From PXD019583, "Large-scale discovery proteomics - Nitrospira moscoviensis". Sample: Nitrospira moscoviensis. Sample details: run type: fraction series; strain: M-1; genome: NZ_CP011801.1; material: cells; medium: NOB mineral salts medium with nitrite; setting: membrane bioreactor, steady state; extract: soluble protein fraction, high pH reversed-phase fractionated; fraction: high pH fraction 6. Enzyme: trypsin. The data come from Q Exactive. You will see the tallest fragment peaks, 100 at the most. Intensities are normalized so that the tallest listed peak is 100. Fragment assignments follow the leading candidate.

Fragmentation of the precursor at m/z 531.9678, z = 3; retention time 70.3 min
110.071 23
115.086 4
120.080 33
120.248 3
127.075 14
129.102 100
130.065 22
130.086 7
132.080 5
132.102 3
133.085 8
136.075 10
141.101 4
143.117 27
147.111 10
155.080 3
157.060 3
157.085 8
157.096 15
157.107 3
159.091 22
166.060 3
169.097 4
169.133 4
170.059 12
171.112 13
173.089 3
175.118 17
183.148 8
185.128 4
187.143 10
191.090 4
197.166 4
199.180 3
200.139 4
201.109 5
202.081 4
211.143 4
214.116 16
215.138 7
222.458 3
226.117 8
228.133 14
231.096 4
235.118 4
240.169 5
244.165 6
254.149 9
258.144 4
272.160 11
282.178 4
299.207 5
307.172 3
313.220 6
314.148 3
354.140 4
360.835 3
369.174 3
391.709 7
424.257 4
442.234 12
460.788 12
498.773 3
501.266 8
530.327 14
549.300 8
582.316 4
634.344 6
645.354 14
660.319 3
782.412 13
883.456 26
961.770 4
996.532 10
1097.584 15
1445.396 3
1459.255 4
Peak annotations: 129.102 (a2) | 143.117 (int(GL-CO)) | 883.456 (y7) | 110.071 (Imm-H) | 175.118 (y1) | 214.116 (b3) | 157.096 (b2) | 1097.584 (y9) | 228.133 (int(GLG)) | 645.354 (y5) | 530.327 (y4) | 171.112 (int(GL)) | 782.412 (y6) | 442.234 (y7^2+) | 272.160 (int(GLT)) | 996.532 (y8) | 187.143 (int(LT-CO)) | 254.149 (int(GLT-H2O)) | 549.300 (y9^2+) | 215.138 (int(LT)) | 391.709 (y6^2+) | 634.344 (y11^2+) | 354.140 (int(THD)) | 498.773 (y8^2+) | 157.107 (y1-H2O)
ID: GVGLGLTITHDIIER
How sure: 99%
Theoretical neutral mass: 1592.8886 Da; Share of listed intensity explained: 55%; Cleavages seen: 10 of 14; From protein: histidine kinase (NITMOv2_3256, A0A0K2GFC2); Species: Nitrospira moscoviensis; Neutral mass: 1592.882 Da; Residues whose order the peaks leave open: G1-V2, G5-L6, I12-E14